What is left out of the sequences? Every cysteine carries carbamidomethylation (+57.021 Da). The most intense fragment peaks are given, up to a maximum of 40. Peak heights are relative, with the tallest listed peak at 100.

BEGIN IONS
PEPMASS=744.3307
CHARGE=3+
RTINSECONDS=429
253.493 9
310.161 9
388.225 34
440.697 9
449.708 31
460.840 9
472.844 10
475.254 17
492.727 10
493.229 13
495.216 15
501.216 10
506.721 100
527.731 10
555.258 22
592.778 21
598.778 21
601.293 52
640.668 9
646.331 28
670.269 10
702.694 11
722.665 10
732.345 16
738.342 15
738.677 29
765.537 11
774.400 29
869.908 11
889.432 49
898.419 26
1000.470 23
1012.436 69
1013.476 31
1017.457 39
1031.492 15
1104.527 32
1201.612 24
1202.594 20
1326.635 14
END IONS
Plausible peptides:
- (ac)-GGQAHHGTQNPSQDQGNSPSGK	0.60
Identified fragments: b10-H2O++ (506.72), b10-H2O+ (1012.44), y10+ (1017.46), y4+ (388.23), b9-H2O++ (449.71), precursor-H2O+++ M+1 (738.68), b11-H2O++ (555.26), y5+ (475.25), precursor-H2O+++ (738.34), y17++ (869.91), b7-NH3+ (670.27)

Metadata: In terms of species, the sample is from Homo sapiens. The proteins underwent trypsin digestion. Note that fragmentation was by HCD.